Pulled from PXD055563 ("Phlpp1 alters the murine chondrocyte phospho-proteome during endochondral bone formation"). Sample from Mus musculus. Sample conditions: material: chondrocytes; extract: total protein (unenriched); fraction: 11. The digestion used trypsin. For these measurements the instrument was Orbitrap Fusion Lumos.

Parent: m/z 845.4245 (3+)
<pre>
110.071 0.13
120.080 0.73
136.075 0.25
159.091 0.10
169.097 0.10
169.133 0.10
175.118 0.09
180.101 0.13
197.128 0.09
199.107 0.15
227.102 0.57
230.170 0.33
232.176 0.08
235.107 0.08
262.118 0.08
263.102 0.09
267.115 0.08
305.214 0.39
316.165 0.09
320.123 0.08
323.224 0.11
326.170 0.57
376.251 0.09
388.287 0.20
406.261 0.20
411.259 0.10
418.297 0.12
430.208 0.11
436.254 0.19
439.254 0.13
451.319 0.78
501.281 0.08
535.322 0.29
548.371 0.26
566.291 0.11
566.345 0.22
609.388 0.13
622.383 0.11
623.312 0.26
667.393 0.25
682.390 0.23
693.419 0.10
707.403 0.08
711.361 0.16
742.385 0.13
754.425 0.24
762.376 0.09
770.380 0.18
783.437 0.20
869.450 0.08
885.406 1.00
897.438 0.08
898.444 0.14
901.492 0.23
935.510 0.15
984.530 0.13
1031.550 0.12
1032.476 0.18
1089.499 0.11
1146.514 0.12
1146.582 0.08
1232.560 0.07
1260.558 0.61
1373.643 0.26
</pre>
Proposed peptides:
- (+304.21)-TC(+57.02)GFDFGGNIIM(+15.99)FSTDK(+304.21) | near certain, 99%
Mods: a TMTpro tag on the N-terminus, carbamidomethylation on C2, oxidation on M12 and a TMTpro tag on K17; Elemental formula: C100[13C]14H174N22[15N]4O34S2; Explained intensity: 51%; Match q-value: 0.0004; Protein match: Eukaryotic translation initiation factor 3 subunit I (Eif3i, Q9QZD9); Order taken from the database: I11-M12
Peak annotations: 120.08 = Imm-F; 235.11 = int. FS; 262.12 = int. FGG; 263.10 = int. FD; 305.21 = tag ion; 320.12 = int. GFD; 406.26 = b1; 451.32 = y1; 566.29 = b2; 566.35 = y2; 623.31 = b3; 667.39 = y3; 742.39 = a4; 754.43 = y4; 770.38 = b4; 885.41 = b5; 901.49 = y5; 984.53 = y6-CH4SO; 1032.48 = b6; 1089.50 = b7; 1146.51 = b8; 1232.56 = a9; 1260.56 = b9; 1373.64 = b10